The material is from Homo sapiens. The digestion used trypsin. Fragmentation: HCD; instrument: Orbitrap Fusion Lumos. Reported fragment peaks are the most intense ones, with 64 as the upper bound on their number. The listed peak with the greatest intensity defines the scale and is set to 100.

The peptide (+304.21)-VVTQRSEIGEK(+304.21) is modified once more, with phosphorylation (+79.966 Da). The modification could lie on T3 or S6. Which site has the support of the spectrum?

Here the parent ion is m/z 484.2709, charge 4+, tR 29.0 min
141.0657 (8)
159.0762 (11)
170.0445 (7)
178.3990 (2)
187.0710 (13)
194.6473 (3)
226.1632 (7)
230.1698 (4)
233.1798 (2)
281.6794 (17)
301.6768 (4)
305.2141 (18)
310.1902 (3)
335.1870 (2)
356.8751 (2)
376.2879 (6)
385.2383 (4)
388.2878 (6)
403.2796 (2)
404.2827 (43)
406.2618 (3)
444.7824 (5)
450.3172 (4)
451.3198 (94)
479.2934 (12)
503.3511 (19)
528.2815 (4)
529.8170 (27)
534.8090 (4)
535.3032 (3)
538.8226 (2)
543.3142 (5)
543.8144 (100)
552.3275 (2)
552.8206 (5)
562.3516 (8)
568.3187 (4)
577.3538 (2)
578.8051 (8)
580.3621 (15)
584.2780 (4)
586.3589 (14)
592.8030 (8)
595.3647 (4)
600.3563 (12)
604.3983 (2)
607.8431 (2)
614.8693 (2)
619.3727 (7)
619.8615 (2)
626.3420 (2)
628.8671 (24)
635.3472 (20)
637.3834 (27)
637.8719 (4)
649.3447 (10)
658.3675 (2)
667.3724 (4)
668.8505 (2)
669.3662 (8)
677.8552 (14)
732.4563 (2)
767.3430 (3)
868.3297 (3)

S6 fits b5++ at 444.7824 and b3 at 604.3983; the alternative, T3, fails to. Result: site S6, (+304.21)-VVTQRS(+79.97)EIGEK(+304.21).

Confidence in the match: secure, 99%
Peak assignments: 451.3198 (y1) | 226.1632 (y1++) | 580.3621 (y2) | 637.3834 (y3) | 404.2827 (b1) | 503.3511 (b2) | 604.3983 (b3) | 732.4563 (b4) | 444.7824 (b5++) | 528.2815 (b6++) | 592.8030 (b7++) | 649.3447 (b8++) | 677.8552 (b9++) | 562.3516 (y2-H2O) | 281.6794 (y2-H2O++) | 619.3727 (y3-H2O) | 310.1902 (y3-H2O++) | 552.8206 (y7-H3PO4++) | 667.3724 (y9-H3PO4++) | 479.2934 (b6-H3PO4++) | 543.8144 (b7-H3PO4++) | 600.3563 (b8-H3PO4++) | 628.8671 (b9-H3PO4++) | 668.8505 (b9-H2O++) | 376.2879 (a1) | 159.0762 (int. GE-CO) | 187.0710 (int. GE) | 305.2141 (intact tag)